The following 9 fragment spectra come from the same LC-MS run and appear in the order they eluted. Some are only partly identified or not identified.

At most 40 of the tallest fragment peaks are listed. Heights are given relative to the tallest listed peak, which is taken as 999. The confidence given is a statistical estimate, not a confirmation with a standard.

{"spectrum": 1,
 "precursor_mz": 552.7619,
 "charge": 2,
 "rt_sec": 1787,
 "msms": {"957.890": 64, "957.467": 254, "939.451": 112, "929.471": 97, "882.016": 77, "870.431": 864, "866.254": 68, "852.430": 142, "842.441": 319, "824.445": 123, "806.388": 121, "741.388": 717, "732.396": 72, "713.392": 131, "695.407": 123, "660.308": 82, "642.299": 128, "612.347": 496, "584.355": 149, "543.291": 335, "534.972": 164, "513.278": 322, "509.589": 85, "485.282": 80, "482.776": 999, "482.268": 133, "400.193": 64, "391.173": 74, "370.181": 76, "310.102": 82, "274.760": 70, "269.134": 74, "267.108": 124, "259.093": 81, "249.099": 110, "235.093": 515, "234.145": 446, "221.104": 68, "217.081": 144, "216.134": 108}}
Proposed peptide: RGE(cam)IVEESE (prob. 40%); else (cam)-RGEIVEESE (prob. 30%); else another sequence or form (prob. 30%)
Positional isomers that this scan does not fully resolve.
Measured neutral mass: 1103.509 Da
Fragment matches (top candidate):
235.093 y2+
400.193 b3+
513.278 b4+
612.347 b5+
741.388 b6+
870.431 b7+
957.467 b8+
217.081 y2-H2O+
939.451 b8-H2O+
485.282 a4+
584.355 a5+
713.392 a6+
842.441 a7+
929.471 a8+
259.093 int. EE

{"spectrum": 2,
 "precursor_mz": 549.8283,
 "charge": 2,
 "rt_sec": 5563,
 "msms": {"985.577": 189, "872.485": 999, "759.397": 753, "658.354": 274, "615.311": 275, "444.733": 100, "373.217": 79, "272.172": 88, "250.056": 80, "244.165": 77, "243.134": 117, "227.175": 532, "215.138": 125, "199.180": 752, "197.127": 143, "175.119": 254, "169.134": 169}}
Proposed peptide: ILITD(cam)LTPR (prob. 75%); else another sequence or form (prob. 25%)
Measured neutral mass: 1097.642 Da
Fragment matches:
175.119 y1+
272.172 y2+
373.217 y3+
658.354 y5+
759.397 y6+
872.485 y7+
985.577 y8+
227.175 b2+
199.180 a2+
197.127 int. IT-H2O
215.138 int. IT

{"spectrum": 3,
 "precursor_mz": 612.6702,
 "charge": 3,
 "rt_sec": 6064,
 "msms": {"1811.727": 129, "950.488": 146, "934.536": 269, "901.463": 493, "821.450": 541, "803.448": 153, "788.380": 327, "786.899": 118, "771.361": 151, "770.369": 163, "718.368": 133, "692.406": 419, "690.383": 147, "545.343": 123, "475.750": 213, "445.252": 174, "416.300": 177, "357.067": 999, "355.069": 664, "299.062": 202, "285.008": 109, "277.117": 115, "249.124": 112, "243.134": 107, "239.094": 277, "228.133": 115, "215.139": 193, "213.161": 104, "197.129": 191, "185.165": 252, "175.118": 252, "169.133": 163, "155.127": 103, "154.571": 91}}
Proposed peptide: KINDDTTLIEFELKR as its M+1 isotope (prob. 99%)
Modifications: none; Bond coverage: 7 of 14; Source protein: Uncharacterized protein aq_377 (aq_377, O66699); Protein's organism: Aquifex aeolicus; Measured neutral mass: 1834.989 Da (M+1 peak)
Fragment matches:
175.118 y1+
416.300 y3+
545.343 y4+
692.406 y5+
821.450 y6+
934.536 y7+
788.380 b7+
901.463 b8+
803.448 y6-H2O+
770.369 b7-H2O+
771.361 b7-NH3+

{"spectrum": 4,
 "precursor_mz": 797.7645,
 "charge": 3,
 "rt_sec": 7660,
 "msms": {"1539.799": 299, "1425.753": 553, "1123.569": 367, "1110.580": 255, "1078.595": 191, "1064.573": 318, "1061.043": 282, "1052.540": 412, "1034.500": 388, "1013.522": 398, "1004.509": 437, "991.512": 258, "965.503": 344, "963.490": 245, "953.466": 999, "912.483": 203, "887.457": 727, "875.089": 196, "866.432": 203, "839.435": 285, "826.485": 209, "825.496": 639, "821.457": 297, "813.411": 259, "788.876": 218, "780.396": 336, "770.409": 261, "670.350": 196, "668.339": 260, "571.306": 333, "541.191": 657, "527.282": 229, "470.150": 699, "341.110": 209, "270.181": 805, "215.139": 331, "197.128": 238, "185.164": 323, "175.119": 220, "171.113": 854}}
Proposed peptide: AVVISFPHNPTTITVEKDFFK as its M+1 isotope (prob. 90%)
Modifications: none; Bond coverage: 9 of 20; Source protein: Aminotransferase (aspC2, O67864); Protein's organism: Aquifex aeolicus; Measured neutral mass: 2390.272 Da (M+1 peak)
Fragment matches:
813.411 y6+
912.483 y7+
1013.522 y8+
1425.753 y12+
1539.799 y13+
770.409 y13++
887.457 y15++
1004.509 y17++
1061.043 y18++
1110.580 y19++
171.113 b2+
270.181 b3+
965.503 b9+
1052.540 y18-NH3++
197.128 int. TI-H2O
215.139 int. TI

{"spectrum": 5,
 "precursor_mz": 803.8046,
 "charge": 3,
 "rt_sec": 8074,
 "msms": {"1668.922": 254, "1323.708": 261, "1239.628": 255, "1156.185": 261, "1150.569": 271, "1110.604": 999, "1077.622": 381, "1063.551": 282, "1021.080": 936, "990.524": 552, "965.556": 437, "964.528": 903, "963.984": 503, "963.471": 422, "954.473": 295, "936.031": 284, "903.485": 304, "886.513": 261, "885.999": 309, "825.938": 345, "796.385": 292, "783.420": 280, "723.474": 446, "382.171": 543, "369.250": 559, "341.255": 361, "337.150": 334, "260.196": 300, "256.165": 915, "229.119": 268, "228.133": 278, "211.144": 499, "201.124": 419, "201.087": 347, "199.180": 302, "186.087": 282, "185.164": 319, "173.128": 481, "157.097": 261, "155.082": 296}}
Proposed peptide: VGVIIGTGIGGLKD(cam)IEDQTLILK (prob. 15%); else VGVIIGTGIGGLKDIED(cam)QTLILK (prob. 15%); else VGVIIGTGIGGLKDIE(cam)DQTLILK (prob. 10%); else another sequence or form (prob. 60%)
Positional isomers that this scan does not fully resolve.
Measured neutral mass: 2408.392 Da
Fragment matches (top candidate):
260.196 y2+
936.031 y17++
1021.080 y19++
1077.622 y20++
157.097 b2+
256.165 b3+
369.250 b4+
903.485 b18-NH3++
341.255 a4+
228.133 int. GIG

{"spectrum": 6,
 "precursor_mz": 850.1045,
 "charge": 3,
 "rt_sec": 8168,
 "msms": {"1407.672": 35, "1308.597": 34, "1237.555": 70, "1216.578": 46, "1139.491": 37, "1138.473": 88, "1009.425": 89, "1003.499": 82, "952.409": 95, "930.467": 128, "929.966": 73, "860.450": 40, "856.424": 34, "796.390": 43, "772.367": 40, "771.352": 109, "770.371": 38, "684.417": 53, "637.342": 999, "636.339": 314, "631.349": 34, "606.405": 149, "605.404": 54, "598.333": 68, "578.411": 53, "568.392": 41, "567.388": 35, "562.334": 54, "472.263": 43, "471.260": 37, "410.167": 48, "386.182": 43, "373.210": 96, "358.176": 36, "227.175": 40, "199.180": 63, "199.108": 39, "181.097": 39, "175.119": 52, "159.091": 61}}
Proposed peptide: IIGSLVFNPTVVAVEGNYDD(cam)VNR (prob. 20%); else IIGSLVFNPTVVAVEGNYD(cam)DVNR (prob. 20%); else another sequence or form (prob. 60%)
Positional isomers that this scan does not fully resolve.
Measured neutral mass: 2547.292 Da
Fragment matches (top candidate):
175.119 y1+
952.409 y7+
1009.425 y8+
1138.473 y9+
1237.555 y10+
1308.597 y11+
1407.672 y12+
227.175 b2+
199.180 a2+

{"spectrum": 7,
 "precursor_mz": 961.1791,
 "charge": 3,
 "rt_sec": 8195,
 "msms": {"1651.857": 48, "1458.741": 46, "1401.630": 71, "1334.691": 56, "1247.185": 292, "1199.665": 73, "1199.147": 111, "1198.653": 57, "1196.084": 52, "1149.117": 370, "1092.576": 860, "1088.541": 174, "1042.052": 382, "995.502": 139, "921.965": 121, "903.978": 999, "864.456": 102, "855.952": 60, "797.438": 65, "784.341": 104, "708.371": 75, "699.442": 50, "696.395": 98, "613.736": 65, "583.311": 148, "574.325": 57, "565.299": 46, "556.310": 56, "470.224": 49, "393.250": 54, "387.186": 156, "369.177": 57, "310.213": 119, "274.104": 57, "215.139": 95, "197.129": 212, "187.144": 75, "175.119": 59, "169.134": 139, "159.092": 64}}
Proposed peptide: LTGDPVITYLPSGTPVVEFTLAYNRR as its M+2 isotope (prob. 90%)
Modifications: none; Bond coverage: 8 of 25; Source protein: Single-stranded DNA-binding protein (ssb, O66475); Protein's organism: Aquifex aeolicus; Measured neutral mass: 2880.515 Da (M+2 peak)
Fragment matches:
175.119 y1+
903.978 y16++
1042.052 y18++
1092.576 y19++
1149.117 y20++
1198.653 y21++
1247.185 y22++
215.139 b2+
387.186 b4+
583.311 b6+
696.395 b7+
797.438 b8+
197.129 b2-H2O+
369.177 b4-H2O+
565.299 b6-H2O+
187.144 a2+
274.104 int. TGD
310.213 int. PVI
574.325 int. PVITY
1199.147 y21++ isotope

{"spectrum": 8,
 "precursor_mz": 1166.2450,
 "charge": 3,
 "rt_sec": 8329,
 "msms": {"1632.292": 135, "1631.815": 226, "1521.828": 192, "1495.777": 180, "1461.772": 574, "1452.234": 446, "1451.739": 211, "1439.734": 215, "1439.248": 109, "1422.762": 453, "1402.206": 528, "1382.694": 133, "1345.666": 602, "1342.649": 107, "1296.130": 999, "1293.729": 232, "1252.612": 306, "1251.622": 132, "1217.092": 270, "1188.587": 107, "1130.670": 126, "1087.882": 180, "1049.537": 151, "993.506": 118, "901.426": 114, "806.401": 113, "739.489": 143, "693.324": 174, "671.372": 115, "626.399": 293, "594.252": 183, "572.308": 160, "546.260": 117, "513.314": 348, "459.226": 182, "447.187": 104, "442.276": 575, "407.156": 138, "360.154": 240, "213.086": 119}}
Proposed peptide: FSPDFVLVSAGYDLHRDDPLTYLNVSNEGVR as its M+1 isotope (prob. 90%)
Modifications: none; Bond coverage: 12 of 30; Source protein: Acetoin utilization protein (acuC2, O67877); Protein's organism: Aquifex aeolicus; Measured neutral mass: 3495.713 Da (M+1 peak)
Fragment matches:
1251.622 y11+
1461.772 y13+
1049.537 y18++
1188.587 y20++
1217.092 y21++
1252.612 y22++
1296.130 y23++
1345.666 y24++
1402.206 y25++
1451.739 y26++
1087.882 y29+++
447.187 b4+
594.252 b5+
693.324 b6+
806.401 b7+
213.086 int. PD
360.154 int. PDF
407.156 int. AGYD
459.226 int. PDFV
572.308 int. PDFVL
671.372 int. PDFVLV
1452.234 y26++ isotope

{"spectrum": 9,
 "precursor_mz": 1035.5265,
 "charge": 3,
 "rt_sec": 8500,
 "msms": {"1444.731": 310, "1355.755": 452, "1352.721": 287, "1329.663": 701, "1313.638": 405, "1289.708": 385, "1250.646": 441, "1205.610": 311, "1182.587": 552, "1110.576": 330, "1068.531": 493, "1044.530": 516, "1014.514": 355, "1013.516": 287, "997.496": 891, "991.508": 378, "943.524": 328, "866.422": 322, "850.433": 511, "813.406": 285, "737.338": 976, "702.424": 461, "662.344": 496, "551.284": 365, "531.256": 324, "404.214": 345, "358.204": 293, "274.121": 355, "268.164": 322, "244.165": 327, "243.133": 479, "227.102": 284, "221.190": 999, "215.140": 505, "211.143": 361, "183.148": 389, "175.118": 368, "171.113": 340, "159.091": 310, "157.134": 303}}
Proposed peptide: GITGGYLPLAATLTTDEVFNAFLGEFGEAK as its M+2 isotope (prob. 90%)
Modifications: none; Bond coverage: 11 of 29; Source protein: Adenosylmethionine-8-amino-7-oxononanoate aminotransferase (bioA, O66557); Protein's organism: Aquifex aeolicus; Measured neutral mass: 3103.558 Da (M+2 peak)
Fragment matches:
404.214 y4+
551.284 y5+
737.338 y7+
850.433 y8+
997.496 y9+
1068.531 y10+
1182.587 y11+
1329.663 y12+
171.113 b2+
662.344 b7+
943.524 b10+
531.256 b6-H2O+
244.165 a3+

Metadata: The analysed material came from Aquifex aeolicus. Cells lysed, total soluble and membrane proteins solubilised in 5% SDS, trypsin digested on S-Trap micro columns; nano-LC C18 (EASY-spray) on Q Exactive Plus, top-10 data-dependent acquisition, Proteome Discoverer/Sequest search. Sample details: strain: VF5; material: cells; medium: SME mineral medium with H2/CO2 and thiosulfate; time: late exponential phase; extract: soluble fraction. The digest was prepared with trypsin. Fragment ions were generated by HCD.